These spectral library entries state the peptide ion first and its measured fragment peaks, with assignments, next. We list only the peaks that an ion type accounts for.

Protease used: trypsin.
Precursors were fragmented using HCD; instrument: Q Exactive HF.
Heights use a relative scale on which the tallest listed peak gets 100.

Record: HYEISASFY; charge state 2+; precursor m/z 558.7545
[110.072,12] (imm H);[120.081,100] (imm F);[136.076,53] (imm Y);[173.128,6] (internal IS-CO)
[182.081,29] (y1);[201.124,4] (internal IS);[273.134,7] (a2);[301.130,15] (b2)
[329.150,7] (y2);[412.160,5] (b3-H2O);[430.173,8] (b3);[543.257,11] (b4)
[612.277,6] (b5-H2O);[630.291,4] (b5);[683.312,4] (b6-H2O);[701.326,6] (b6)
[770.346,16] (b7-H2O);[788.358,7] (b7)
Confidence in the match: near certain, 99%

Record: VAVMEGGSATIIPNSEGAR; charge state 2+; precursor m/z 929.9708
[104.054,14] (imm M);[143.117,13] (a2);[171.113,24] (b2);[270.181,44] (b3)
[730.345,100] (y7);[731.338,17] (b8);[843.431,33] (y8);[885.415,13] (b10-H2O)
[956.512,14] (y9);[1057.554,40] (y10);[1128.613,22] (y11);[1215.616,15] (y12)
[1329.678,47] (y14);[1458.702,33] (y15)
Confidence in the match: near certain, 99%